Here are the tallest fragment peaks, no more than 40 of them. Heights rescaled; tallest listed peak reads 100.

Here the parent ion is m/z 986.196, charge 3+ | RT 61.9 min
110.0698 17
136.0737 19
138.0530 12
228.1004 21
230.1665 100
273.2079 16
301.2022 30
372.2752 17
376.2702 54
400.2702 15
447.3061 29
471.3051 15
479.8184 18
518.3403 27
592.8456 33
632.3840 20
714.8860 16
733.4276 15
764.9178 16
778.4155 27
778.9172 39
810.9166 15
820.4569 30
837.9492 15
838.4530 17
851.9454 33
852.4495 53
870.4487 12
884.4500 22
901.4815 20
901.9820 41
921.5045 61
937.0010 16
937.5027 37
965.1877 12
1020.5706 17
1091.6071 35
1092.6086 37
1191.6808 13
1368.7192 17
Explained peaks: 376.2702 (y1), 447.3061 (y2), 518.3403 (y3), 632.3840 (y4), 733.4276 (y5), 820.4569 (y6), 921.5045 (y7), 1020.5706 (y8), 1091.6071 (y9), 301.2022 (b1), 400.2702 (b2), 471.3051 (b3), 273.2079 (a1), 372.2752 (a2), 230.1665 (cleaved tag), 1092.6086 (y9 iso1)
Sequence: (tmt)-AVATGK(tmt)M(ox)DENQFVAVTSTNAAK(tmt)
P(correct): 99%
Other contenders: none found
Monoisotopic mass: 2955.5944 Da; Intensity explained: 49%; Backbone bonds with an ion: 12 of 21; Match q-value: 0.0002; Order taken from the database: T4-V13

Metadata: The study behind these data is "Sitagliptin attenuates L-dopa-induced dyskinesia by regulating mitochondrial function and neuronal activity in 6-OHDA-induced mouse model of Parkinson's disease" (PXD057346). Species sampled: Mus musculus. The sample: run type: fraction series; material: striatum; mixed conditions: vehicle + L-dopa and sitagliptin + L-dopa; fraction: fraction 09. Protease used: trypsin. Instrument: Orbitrap Exploris 240 (fragmentation by HCD).